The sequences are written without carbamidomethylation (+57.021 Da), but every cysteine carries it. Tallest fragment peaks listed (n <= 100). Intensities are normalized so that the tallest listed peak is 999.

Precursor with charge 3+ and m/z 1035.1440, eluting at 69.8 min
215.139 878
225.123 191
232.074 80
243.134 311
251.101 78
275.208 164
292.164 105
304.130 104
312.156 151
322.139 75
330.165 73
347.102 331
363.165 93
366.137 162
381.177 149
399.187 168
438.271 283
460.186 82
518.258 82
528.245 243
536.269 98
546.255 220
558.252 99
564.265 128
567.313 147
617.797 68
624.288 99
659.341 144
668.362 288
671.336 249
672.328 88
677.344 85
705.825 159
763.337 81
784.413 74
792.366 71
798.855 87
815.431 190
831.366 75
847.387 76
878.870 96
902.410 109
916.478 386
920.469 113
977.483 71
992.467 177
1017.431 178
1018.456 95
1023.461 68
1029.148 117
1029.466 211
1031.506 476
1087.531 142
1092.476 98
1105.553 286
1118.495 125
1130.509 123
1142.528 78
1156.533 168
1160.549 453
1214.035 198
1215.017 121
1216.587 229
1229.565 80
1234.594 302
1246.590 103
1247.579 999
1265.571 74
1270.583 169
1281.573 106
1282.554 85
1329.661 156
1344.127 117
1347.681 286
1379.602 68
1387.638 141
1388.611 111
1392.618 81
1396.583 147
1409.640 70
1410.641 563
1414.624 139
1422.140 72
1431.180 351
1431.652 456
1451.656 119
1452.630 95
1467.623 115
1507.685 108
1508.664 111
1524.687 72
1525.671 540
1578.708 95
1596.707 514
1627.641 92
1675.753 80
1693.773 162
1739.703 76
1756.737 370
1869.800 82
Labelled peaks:
275.208,y2 +KK
438.271,y3 +Y
567.313,y4 +E
668.362,y5 +T
815.431,y6 +F
916.478,y7 +T
1031.506,y8 +N[Deamidated]
1160.549,y9 +E
1247.579,y10 +S
624.288,y10²⁺
1410.641,y11 +Y
705.825,y11²⁺
1525.671,y12 +D
763.337,y12²⁺
1596.707,y13 +A
798.855,y13²⁺
1756.737,y14 +C
878.870,y14²⁺
1869.800,y15 +L
1092.476,y18²⁺ +GQE
1156.533,y19²⁺ +K
1214.035,y20²⁺ +D
1270.583,y21²⁺ +I
1344.127,y22²⁺ +F
1387.638,y23²⁺ +S
243.134,b2 +EL
330.165,b3 +S
564.265,b5 +SF
677.344,b6 +I
920.469,b8 +DK
977.483,b9 +G
1105.553,b10 +Q
1234.594,b11 +E
617.797,b11²⁺
1347.681,b12 +L
1693.773,b15 +CAD
847.387,b15²⁺
1142.528,y9-H2O
1229.565,y10-H2O
1392.618,y11-H2O
1578.708,y13-H2O
1739.703,y14-NH3
1422.140,y24-H2O²⁺
225.123,b2-H2O
312.156,b3-H2O
399.187,b4-H2O
546.255,b5-H2O
659.341,b6-H2O
1087.531,b10-H2O
1216.587,b11-H2O
1329.661,b12-H2O
1675.753,b15-H2O
215.139,a2
536.269,a5
1029.148,parent-H2O³⁺
1029.466,parent-NH3³⁺
232.074,internal CA
251.101,internal YS
292.164,internal YK
304.130,internal SSF-H2O
322.139,internal SSF
347.102,internal CAD
460.186,internal LCAD
Putative peptide: ELSSFIDKGQELCADYSEN[Deamidated]TFTEYKK
Conf.: 0.99
PTMs: deamidation on N19
Mass error: +2.8 ppm
Cleavages seen: 23 of 25
Protein match: Vitamin D-binding protein (GC, P02774)
Residues: 395-420
Measured neutral mass: 3102.410 Da
Residues the ladder does not order: E1-L2

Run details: The sample was sourced from Homo sapiens. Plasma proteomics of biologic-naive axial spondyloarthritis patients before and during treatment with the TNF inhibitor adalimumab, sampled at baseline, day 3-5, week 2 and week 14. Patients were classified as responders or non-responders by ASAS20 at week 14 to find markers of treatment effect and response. The sample: material: depleted plasma; treatment: adalimumab; clinical group: axial spondyloarthritis, non-responder. Proteins were cut into peptides with trypsin. Measurements were performed with Q Exactive HF as the instrument.